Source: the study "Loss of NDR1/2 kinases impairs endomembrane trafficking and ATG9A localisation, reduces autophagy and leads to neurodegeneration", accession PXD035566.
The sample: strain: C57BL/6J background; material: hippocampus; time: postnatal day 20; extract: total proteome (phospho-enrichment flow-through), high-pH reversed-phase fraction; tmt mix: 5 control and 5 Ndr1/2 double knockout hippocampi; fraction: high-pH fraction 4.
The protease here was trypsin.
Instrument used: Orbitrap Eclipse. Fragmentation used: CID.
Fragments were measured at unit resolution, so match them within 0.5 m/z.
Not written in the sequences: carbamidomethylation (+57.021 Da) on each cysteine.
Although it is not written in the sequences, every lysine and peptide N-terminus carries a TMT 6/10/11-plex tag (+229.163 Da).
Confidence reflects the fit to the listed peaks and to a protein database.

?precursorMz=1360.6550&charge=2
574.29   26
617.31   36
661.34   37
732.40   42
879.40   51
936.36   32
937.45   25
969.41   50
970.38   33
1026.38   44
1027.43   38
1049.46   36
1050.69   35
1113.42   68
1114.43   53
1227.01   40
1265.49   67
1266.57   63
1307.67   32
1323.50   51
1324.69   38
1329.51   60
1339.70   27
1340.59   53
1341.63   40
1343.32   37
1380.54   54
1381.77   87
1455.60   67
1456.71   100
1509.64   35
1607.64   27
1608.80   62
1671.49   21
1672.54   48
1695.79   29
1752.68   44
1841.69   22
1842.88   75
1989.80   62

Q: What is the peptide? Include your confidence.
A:
* NVMSAFGLTDDQVSGPPSAPTEDR, probability 99%

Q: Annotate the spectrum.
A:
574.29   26 [b3]
617.31   36 [y5]
661.34   37 [b4]
732.40   42 [b5]
879.40   51 [b6]
936.36   32 [b7]
937.45   25 [?]
969.41   50 [y9]
970.38   33 [y9 M+1]
1026.38   44 [y10]
1027.43   38 [?]
1049.46   36 [b8]
1050.69   35 [?]
1113.42   68 [y11]
1114.43   53 [y11 M+1]
1227.01   40 [?]
1265.49   67 [b10]
1266.57   63 [b10 M+1]
1307.67   32 [?]
1323.50   51 [?]
1324.69   38 [?]
1329.51   60 [?]
1339.70   27 [?]
1340.59   53 [y13]
1341.63   40 [y13 M+1]
1343.32   37 [?]
1380.54   54 [b11]
1381.77   87 [?]
1455.60   67 [y14]
1456.71   100 [?]
1509.64   35 [?]
1607.64   27 [b13]
1608.80   62 [?]
1671.49   21 [?]
1672.54   48 [?]
1695.79   29 [?]
1752.68   44 [?]
1841.69   22 [y18]
1842.88   75 [?]
1989.80   62 [?]

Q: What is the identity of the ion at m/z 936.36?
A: The signal at m/z 936.36 is annotated b7: the first 7 residues (NVMSAFG), charge 1+.

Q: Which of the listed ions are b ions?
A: b3, b4, b5, b6, b7, b8, b10, b11 and b13.

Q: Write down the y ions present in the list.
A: y5, y9, y10, y11, y13, y14 and y18.

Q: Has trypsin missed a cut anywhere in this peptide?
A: None.